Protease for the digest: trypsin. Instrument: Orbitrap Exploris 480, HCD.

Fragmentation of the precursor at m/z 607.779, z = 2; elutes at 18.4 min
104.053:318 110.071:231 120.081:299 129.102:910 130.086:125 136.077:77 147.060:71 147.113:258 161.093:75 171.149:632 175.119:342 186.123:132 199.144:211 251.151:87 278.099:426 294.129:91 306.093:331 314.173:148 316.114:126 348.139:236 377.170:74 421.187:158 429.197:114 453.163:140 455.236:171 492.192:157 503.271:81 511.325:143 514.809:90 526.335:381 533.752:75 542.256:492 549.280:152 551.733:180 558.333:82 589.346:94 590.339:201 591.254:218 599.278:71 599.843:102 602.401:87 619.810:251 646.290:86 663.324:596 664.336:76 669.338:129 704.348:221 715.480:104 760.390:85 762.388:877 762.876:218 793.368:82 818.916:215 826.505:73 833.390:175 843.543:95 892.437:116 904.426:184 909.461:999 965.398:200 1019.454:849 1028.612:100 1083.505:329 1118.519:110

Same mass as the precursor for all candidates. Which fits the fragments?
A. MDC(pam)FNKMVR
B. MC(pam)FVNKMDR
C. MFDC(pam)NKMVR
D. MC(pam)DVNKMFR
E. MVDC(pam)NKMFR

Result: B, MC(pam)FVNKMDR.

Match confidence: fairly high
Interpreted peaks: 909.461 [y7], 762.388 [y6], 663.324 [y5], 542.256 [y8²⁺], 278.099 [a2], 175.119 [y1], 306.093 [b2], 1083.505 [y8], 104.053 [M immonium], 120.081 [F immonium], 455.236 [y7²⁺], 421.187 [y3], 549.280 [y4], 453.163 [b3], 892.437 [y7-NH3], 646.290 [y5-NH3]